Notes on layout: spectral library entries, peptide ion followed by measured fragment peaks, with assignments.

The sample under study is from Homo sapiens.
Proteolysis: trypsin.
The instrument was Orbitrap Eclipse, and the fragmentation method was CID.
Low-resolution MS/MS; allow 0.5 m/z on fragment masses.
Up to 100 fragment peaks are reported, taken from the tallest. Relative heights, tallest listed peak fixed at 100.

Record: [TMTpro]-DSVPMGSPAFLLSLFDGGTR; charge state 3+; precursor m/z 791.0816
390.2 9 y4
451.2 9
487.2 5 y5-18
504.3 3
505.2 19 y5
506.3 4 y5 M+1
511.8 6
529.4 3
548.4 3
563.3 3
573.9 16 b9(2+)
585.3 5
605.3 4
606.4 50 b3
607.3 9 b3 M+1
611.4 4
626.8 5
629.4 3
634.4 10 y6-18
635.7 15
636.5 4
638.5 5
647.6 37 b10(2+)
648.4 4
652.3 50 y6
653.3 17 y6 M+1
675.2 3
676.3 3
688.5 10 y13-18(2+)
691.5 5
695.1 5
697.5 18 y13(2+)
704.0 63 b11(2+)
705.0 9
716.6 4
720.4 4
731.8 4
733.1 12
735.0 9
741.9 30
745.6 4
747.5 20 y7-18
748.5 5 y7-18 M+1
751.7 4
753.6 7
755.2 8
756.2 4
758.2 3
759.6 4
760.6 62 b12(2+)
761.5 7
763.5 5
764.6 4
765.4 22 y7
766.5 10 y7 M+1
767.4 3
771.3 100
773.3 21
774.4 5
779.4 10
782.2 4
795.2 7
801.4 8
802.5 3
803.8 5
804.6 6
817.7 4
834.4 16 b5
835.4 6
842.7 3
851.7 75 b14-18(2+)
852.5 40 y8
853.4 14 y8 M+1
860.7 9 b14(2+)
874.7 3
883.6 6 y17(2+)
891.4 5 b6
893.5 4
914.5 9
915.6 5
934.2 27 b15(2+)
935.1 7
947.5 5 y9-18
948.5 4
960.6 6
961.7 5
965.6 13 y9
966.6 7 y9 M+1
978.5 24 b7
979.5 8 b7 M+1
983.6 5
1001.6 3
1020.2 5
1022.6 4
1048.8 5
1078.7 4 y10
1099.3 5
1169.7 6
1376.8 5
1377.7 3
Chance of being right: 99%

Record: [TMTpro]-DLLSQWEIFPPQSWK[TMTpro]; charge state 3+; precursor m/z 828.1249
451.3 30 y1
452.3 5 y1 M+1
514.9 4
524.0 100 y6(2+)
524.8 8
548.4 7
564.4 10
588.7 21
589.4 12
597.4 20 y7(2+)
598.4 10
614.4 4
637.4 9 y2
644.5 5
645.6 64 b8(2+)
646.4 10
690.2 5
692.5 8
693.5 4
706.5 10 y3-18
708.5 8
710.1 7
711.5 11
712.5 5
713.5 7
719.1 52 b9(2+)
720.0 10
724.3 7 y3
725.7 5
726.5 5
735.0 7
736.3 6
746.3 4
748.5 4
753.1 5
757.4 5
763.2 9
764.3 5
767.5 7
768.6 5
771.5 11
778.7 6
779.7 7
780.5 9
784.0 9
785.2 5
786.3 4
791.3 4
792.3 6
793.2 6
797.1 4
799.7 7
800.6 6
801.7 5
802.6 5
806.7 5
807.6 18
808.6 8
810.1 17
811.2 10
812.2 5
813.1 4
816.2 5
853.5 5
859.0 5
861.5 7 b5
868.6 6
880.8 4
886.6 30
887.4 5
891.2 5
895.9 6
906.3 10
919.6 4
923.6 16 b13(2+)
934.7 6
938.7 6
943.3 6
949.6 7
950.7 8
960.1 20
961.1 5
966.3 6
969.7 33
970.8 12
971.6 5
1007.6 7
1016.8 27 b14(2+)
1017.7 6
1045.7 4
1046.5 57 y6
1047.6 29
1048.6 6
1176.5 5
1193.6 7 y7
1289.7 8 b8
1290.6 4 b8 M+1
1436.7 25 b9
1437.7 19 b9 M+1
1438.8 6
Chance of being right: 99%

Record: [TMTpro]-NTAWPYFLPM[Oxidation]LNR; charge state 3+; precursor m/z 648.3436
323.9 4
378.0 5
380.2 2
389.4 7
406.2 6
407.3 6
408.2 4
434.6 6
437.9 7
442.2 2
451.3 8
452.3 2
453.8 2 y7(2+)
462.2 2
470.1 5
470.8 3
498.5 2
502.4 4
519.4 13 b6(2+)
520.4 16 b2
521.3 2 b2 M+1
522.4 2
533.7 2
535.2 4
536.3 2
537.4 6
539.7 2
541.3 2
547.4 2
549.4 4 y4
550.5 2
555.3 2
556.3 3
564.2 2
565.4 3
573.1 4
575.1 2
575.8 2
578.1 5
579.0 6
582.3 18
583.9 100 y9(2+)
584.9 11
586.7 2
589.1 4
590.4 2
591.5 27 b3
592.9 38 b7(2+)
593.9 4
600.6 2
603.2 2
604.3 3
605.1 3
607.5 4
609.9 2
610.9 11
612.2 3
613.1 3
615.9 2
619.2 4
620.4 18
621.5 2
626.2 3
627.4 6
630.4 13
631.4 5
632.5 2
634.6 2
635.6 2
636.6 2
637.5 5
639.7 5
664.5 3
677.0 13 y10(2+)
678.0 4
691.0 3
697.3 3
698.0 3
738.3 2
747.1 7
747.9 2
754.4 2
755.4 2
759.4 9 y6
760.4 3
776.7 2
777.4 48 b4
778.4 16 b4 M+1
779.5 2
818.4 2
835.5 2
868.6 2
906.4 6 y7
907.5 3 y7 M+1
972.6 2
1037.5 3 b6
1069.6 2 y8
1166.6 7
1167.6 5
1168.6 2
Chance of being right: 99%